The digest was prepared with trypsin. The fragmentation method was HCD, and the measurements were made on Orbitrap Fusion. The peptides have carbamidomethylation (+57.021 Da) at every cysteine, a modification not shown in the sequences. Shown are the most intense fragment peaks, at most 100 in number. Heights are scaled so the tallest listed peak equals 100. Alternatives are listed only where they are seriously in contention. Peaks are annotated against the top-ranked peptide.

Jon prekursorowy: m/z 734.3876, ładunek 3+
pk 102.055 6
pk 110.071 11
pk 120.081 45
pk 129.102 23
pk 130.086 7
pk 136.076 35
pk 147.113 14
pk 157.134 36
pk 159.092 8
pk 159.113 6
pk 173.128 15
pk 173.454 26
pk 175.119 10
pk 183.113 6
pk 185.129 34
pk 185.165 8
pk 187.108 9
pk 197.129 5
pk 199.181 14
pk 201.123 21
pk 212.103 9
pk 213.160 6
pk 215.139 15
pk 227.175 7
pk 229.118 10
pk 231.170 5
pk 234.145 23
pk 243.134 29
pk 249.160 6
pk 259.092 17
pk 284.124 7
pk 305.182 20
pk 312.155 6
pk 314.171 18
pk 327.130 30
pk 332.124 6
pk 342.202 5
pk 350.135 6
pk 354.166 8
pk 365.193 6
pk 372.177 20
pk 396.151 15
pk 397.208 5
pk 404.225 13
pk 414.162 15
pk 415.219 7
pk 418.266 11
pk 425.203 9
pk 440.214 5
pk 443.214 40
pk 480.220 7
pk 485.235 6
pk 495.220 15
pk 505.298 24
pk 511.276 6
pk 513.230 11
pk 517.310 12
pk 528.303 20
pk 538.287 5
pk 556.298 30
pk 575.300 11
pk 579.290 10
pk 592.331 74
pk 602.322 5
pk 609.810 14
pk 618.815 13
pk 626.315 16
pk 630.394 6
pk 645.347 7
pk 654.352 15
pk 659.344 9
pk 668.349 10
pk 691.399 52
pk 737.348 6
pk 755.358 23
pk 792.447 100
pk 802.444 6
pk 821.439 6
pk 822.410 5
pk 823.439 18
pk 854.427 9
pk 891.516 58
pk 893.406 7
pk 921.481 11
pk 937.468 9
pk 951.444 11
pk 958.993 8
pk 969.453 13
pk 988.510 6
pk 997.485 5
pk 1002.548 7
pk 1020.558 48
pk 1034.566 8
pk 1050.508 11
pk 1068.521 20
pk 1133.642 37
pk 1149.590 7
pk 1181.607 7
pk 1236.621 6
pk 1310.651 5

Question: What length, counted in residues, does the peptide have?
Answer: 21 residues.

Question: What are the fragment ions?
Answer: 147.113: y1, 234.145: y2, 305.182: y3, 418.266: y4, 505.298: y5, 592.331: y6, 691.399: y7, 792.447: y8, 891.516: y9, 1020.558: y10, 1133.642: y11, 823.439: y16 2+, 185.129: b2, 314.171: b3, 443.214: b4, 556.298: b5, 969.453: b9, 1068.521: b10, 1181.607: b11, 1310.651: b12, 129.102: y1-H2O, 130.086: y1-NH3, 201.123: y4-NH3 2+, 575.300: y6-NH3, 1002.548: y10-H2O, 425.203: b4-H2O, 538.287: b5-H2O, 951.444: b9-H2O, 1050.508: b10-H2O, 157.134: a2, 415.219: a4, 528.303: a5, 159.113: SV-CO internal, 185.165: VL-CO internal, 187.108: SV internal, 212.103: PN internal, 213.160: VL internal, 215.139: LE-CO internal, 229.118: EV internal, 243.134: LE internal, 259.092: EE internal, 327.130: PND internal, 342.202: VLE internal, 354.166: LEE-H2O internal, 372.177: LEE internal, 414.162: PNDS internal, 440.214: LPND internal, 513.230: PNDSV internal, 626.315: PNDSVL internal, 102.055: immonium E

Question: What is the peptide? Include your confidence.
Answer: ALEELPNDSVLEVTVSSLASK - almost certain, 99%

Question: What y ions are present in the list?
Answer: y1, y2, y3, y4, y5, y6, y7, y8, y9, y10, y11 and y16.

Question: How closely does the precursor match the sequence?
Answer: The m/z should be 734.3898 in theory, so the error is -2.9 ppm.